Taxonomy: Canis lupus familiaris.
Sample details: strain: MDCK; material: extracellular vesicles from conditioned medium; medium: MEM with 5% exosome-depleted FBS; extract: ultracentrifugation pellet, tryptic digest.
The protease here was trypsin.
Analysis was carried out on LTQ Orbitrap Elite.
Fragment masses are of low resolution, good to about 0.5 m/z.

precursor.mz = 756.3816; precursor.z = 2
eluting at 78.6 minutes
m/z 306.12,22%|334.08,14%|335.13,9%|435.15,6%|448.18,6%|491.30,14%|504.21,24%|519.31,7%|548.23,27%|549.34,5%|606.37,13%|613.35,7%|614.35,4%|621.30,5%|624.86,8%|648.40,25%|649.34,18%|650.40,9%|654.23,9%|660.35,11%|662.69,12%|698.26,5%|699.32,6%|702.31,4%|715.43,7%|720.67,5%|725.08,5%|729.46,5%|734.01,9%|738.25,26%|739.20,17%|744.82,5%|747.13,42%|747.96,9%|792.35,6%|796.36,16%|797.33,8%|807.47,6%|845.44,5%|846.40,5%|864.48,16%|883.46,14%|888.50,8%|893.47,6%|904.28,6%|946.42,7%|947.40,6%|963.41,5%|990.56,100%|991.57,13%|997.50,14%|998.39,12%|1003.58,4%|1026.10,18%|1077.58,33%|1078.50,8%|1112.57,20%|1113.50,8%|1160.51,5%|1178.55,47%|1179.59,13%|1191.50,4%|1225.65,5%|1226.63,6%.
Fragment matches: 448.18 y4 | 519.31 y5 | 606.37 y6 | 792.35 y7 | 893.47 y8 | 990.56 y9 | 1077.58 y10 | 1178.55 y11 | 334.08 b2 | 435.15 b3 | 504.21 b4-H2O | 702.31 b6-H2O | 888.50 b7-H2O | 306.12 a2 | 747.13 parent-H2O²⁺ | 991.57 y9 13C | 1078.50 y10 13C | 1179.59 y11 13C
Candidate sequences:
* (cam)-LYTSPTWSASVSR, low
Measured neutral mass: 1510.749 Da